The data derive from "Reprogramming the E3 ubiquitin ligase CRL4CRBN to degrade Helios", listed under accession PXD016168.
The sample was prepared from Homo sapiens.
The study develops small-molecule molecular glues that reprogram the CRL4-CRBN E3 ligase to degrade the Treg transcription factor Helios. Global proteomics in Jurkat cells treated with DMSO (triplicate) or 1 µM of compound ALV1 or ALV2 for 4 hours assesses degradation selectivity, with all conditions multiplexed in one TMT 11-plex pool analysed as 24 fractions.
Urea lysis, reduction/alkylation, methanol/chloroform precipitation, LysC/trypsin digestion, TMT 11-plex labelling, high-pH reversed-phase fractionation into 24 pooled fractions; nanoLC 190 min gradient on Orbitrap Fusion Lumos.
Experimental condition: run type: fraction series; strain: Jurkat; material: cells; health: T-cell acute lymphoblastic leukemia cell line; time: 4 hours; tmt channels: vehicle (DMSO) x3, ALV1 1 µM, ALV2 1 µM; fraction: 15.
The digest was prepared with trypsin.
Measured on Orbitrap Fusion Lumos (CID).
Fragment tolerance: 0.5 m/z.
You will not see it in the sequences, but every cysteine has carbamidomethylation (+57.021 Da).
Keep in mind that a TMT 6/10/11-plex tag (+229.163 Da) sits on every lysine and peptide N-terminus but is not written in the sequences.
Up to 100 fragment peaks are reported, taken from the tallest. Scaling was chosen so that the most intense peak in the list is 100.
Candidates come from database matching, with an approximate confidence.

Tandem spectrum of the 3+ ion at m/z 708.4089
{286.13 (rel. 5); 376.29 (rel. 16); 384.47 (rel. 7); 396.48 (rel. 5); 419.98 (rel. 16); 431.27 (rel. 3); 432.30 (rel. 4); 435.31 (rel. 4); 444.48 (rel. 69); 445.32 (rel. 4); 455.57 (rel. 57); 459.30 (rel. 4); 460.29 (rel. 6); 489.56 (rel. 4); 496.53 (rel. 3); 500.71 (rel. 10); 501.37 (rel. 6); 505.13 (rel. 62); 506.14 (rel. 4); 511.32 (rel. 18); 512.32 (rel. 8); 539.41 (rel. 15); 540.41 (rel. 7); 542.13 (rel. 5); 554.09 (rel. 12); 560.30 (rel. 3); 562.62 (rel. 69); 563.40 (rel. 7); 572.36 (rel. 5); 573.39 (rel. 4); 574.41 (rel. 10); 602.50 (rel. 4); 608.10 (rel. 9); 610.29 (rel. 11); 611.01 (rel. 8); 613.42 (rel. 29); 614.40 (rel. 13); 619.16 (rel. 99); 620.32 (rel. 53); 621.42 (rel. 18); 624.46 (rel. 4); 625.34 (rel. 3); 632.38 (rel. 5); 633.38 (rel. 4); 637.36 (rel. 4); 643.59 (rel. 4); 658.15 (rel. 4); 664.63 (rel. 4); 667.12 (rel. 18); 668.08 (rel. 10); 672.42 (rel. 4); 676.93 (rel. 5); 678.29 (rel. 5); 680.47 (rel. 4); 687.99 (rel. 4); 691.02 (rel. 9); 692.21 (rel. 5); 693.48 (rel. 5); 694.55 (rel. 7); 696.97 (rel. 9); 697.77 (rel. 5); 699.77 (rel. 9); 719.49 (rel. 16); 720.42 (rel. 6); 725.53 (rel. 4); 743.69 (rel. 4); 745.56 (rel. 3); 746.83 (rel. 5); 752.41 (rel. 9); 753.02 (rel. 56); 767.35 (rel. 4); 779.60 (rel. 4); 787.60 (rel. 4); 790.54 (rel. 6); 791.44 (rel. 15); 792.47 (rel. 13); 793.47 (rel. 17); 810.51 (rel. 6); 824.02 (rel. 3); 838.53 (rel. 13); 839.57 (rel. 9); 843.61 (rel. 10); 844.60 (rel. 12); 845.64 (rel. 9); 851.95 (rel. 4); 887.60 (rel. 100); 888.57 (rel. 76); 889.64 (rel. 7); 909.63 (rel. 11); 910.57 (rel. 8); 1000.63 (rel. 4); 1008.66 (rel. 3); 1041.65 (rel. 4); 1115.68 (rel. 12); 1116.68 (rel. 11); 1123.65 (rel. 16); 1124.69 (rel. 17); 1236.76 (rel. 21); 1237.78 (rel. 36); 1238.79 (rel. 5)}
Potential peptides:
- GVNLPGAAVDLPAVS[Formyl]EK (highly likely)
Modified residues: formylation on S15
Monoisotopic mass: 2122.2040 Da
Mass error: +0.4 ppm
Bond coverage: 10 of 16
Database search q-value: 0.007
Peak annotations: [(376.29, "y(1)"), (620.32, "y(3)"), (719.49, "y(4)"), (790.54, "y(5)"), (887.60, "y(6)"), (444.48, "y(6)^2+"), (1000.63, "y(7)"), (1115.68, "y(8)"), (608.10, "y(9)^2+"), (613.42, "b(4)"), (838.53, "b(7)"), (909.63, "b(8)"), (455.57, "b(8)^2+"), (1008.66, "b(9)"), (505.13, "b(9)^2+"), (1123.65, "b(10)"), (562.62, "b(10)^2+"), (1236.76, "b(11)"), (619.16, "b(11)^2+"), (752.41, "b(14)^2+"), (693.48, "b(5)-NH3"), (614.40, "b(4) iso1"), (621.42, "y(3) iso1"), (720.42, "y(4) iso1"), (839.57, "b(7) iso1"), (910.57, "b(8) iso1")]